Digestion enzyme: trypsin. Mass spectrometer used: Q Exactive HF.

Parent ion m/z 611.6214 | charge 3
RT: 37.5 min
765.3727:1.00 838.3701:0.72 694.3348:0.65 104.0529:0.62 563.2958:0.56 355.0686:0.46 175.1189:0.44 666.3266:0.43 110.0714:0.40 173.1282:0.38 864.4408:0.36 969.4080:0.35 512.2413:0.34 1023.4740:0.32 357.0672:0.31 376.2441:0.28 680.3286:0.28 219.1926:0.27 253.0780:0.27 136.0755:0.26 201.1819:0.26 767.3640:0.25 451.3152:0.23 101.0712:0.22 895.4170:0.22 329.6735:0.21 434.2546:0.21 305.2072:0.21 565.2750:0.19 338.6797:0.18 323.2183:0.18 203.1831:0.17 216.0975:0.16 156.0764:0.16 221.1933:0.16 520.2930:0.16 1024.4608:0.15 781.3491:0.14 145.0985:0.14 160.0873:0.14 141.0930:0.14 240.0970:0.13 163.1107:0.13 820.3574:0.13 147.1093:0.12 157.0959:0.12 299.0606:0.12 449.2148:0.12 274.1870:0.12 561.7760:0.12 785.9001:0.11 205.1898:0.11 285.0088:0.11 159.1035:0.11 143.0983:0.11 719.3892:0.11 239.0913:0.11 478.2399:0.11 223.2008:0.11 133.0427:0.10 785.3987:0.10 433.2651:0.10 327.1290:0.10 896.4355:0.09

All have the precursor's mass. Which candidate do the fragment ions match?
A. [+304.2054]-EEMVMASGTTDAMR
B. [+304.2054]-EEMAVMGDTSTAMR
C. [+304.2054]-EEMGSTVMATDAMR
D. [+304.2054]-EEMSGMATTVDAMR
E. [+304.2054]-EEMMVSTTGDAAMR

Candidate B, [+304.2054]-EEMAVMGDTSTAMR.

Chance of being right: 99%
Peak assignments:
y1	175.1189
y4	478.2399
y5	565.2750
y6	666.3266
y7	781.3491
y8	838.3701
y9	969.4080
b1	434.2546
b2	563.2958
b3	694.3348
b4	765.3727
b5	864.4408
y8-H2O	820.3574
imm. M	104.0529